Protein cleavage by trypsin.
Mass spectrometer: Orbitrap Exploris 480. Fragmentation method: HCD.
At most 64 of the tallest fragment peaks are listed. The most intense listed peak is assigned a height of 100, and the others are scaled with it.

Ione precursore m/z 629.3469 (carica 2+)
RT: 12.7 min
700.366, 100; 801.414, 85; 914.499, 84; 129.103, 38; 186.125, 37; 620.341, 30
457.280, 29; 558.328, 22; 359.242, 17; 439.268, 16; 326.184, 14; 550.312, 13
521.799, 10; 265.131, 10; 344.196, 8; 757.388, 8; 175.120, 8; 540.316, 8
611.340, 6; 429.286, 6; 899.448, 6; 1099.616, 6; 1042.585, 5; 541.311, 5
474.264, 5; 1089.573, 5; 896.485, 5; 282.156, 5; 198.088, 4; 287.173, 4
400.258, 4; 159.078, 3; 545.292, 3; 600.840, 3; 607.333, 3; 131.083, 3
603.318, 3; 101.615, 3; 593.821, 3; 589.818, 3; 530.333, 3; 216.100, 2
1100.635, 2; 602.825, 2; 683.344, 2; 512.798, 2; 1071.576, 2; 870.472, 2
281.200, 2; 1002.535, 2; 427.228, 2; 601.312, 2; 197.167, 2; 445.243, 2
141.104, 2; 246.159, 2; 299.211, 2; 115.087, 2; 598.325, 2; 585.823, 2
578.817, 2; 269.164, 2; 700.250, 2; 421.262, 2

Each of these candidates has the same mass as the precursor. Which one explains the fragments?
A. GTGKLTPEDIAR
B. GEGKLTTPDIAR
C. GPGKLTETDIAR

Best fit: A

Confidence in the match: 0.99
Assigned peaks: 175.120 = y1 | 246.159 = y2 | 359.242 = y3 | 474.264 = y4 | 603.318 = y5 | 700.366 = y6 | 801.414 = y7 | 914.499 = y8 | 1042.585 = y9 | 521.799 = y9 2+ | 1099.616 = y10 | 550.312 = y10 2+ | 600.840 = y11 2+ | 159.078 = b2 | 216.100 = b3 | 344.196 = b4 | 457.280 = b5 | 558.328 = b6 | 899.448 = b9 | 683.344 = y6-NH3 | 896.485 = y8-H2O | 512.798 = y9-H2O 2+ | 541.311 = y10-H2O 2+ | 198.088 = b3-H2O | 326.184 = b4-H2O | 439.268 = b5-H2O | 540.316 = b6-H2O | 131.083 = a2 | 429.286 = a5 | 530.333 = a6 | 620.341 = precursor-H2O 2+ | 186.125 = internal GK | 269.164 = internal TGK-H2O | 287.173 = internal TGK | 299.211 = internal GKL | 400.258 = internal TGKL